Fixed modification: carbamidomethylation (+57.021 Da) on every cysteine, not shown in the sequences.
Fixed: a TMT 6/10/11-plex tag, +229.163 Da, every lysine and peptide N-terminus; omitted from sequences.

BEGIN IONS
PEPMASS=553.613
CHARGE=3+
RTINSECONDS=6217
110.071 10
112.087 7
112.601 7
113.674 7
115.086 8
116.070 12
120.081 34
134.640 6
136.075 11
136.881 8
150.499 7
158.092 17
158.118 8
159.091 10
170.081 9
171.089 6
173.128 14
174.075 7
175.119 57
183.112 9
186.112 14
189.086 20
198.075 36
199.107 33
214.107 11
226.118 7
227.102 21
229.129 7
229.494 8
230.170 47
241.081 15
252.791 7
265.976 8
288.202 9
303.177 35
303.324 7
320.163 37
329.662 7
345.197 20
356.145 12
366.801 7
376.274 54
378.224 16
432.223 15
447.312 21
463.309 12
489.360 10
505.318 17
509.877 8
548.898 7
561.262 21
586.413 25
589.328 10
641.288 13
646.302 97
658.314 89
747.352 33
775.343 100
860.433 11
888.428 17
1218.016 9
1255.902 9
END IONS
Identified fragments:
m/z 175.119: y1
m/z 303.177: y2
m/z 432.223: y3
m/z 561.262: y4
m/z 658.314: y5
m/z 329.662: y5^2
m/z 345.197: b1
m/z 646.302: b3
m/z 775.343: b4
m/z 888.428: b5
m/z 158.092: y1-17
m/z 641.288: y5-17
m/z 747.352: a4
m/z 860.433: a5
m/z 199.107: int(PE-28)
m/z 227.102: int(PE)
m/z 356.145: int(PEE)
m/z 112.087: immonium R-17
m/z 159.091: immonium W
m/z 230.170: cleaved tag
Call: DWDEIIPEEQR
Confidence: 99%
Other contenders: none
Chemical formula: C70[13C]4H112N17[15N]O25 | Monoisotopic mass: 1657.8151 Da | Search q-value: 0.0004 | Protein: Chromodomain-helicase-DNA-binding protein 2 (CHD2, O14647) | Residues: 1042-1052 | Species: Homo sapiens | Order not fixed by the main ion series: W2-D3

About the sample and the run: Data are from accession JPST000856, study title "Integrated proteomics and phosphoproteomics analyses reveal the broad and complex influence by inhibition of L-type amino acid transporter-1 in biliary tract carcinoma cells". Source organism: Homo sapiens. Sample conditions: strain: KKU-100; material: biliary tract cancer cells; extract: whole proteome. Proteins were proteolysed with trypsin. The experiment used Q Exactive as its mass spectrometer.